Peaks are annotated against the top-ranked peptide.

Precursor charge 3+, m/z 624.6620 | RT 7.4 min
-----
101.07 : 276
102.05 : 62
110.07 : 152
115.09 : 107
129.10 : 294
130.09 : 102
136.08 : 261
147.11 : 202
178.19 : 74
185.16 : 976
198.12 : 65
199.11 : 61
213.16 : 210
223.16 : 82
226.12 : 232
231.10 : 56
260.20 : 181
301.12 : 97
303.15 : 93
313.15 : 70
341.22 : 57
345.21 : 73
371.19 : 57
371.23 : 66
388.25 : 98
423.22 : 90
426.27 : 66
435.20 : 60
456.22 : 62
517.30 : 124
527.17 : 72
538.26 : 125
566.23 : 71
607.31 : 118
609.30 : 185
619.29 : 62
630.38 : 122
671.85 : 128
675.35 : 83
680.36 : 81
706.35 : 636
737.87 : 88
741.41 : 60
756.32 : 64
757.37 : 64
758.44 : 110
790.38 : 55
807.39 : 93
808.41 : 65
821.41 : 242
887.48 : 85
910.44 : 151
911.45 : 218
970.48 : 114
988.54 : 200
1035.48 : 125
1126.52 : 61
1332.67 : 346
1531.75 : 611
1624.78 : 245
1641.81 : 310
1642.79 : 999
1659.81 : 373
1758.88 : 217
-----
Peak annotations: 1642.79 y14-NH3 | 185.16 a2 | 1531.75 y13 | 1659.81 y14 | 1641.81 y14-H2O | 129.10 y1-H2O | 101.07 imm(Q) | 821.41 y14-H2O(2+) | 1758.88 y15 | 213.16 b2 | 147.11 y1 | 988.54 y8 | 260.20 y2 | 517.30 y4 | 630.38 y5 | 758.44 y6 | 130.09 y1-NH3 | 388.25 y3 | 301.12 internal-QGD | 737.87 y12(2+) | 887.48 y7 | 680.36 y11(2+) | 757.37 y13-H2O(2+) | 102.05 imm(E) | 741.41 y6-NH3 | 341.22 b3 | 231.10 internal-TE
Proposed sequence: LVQGDQDKTEQLEQLK (0.99)
PTMs: none; Chemical formula: C79H134N22O30; Calculated mass: 1870.9636 Da; Bond coverage: 13 of 15; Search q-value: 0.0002

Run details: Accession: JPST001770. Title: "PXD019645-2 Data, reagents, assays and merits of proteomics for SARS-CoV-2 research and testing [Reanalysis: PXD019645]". enzyme=trypsin. The measurements were made on Orbitrap Fusion Lumos.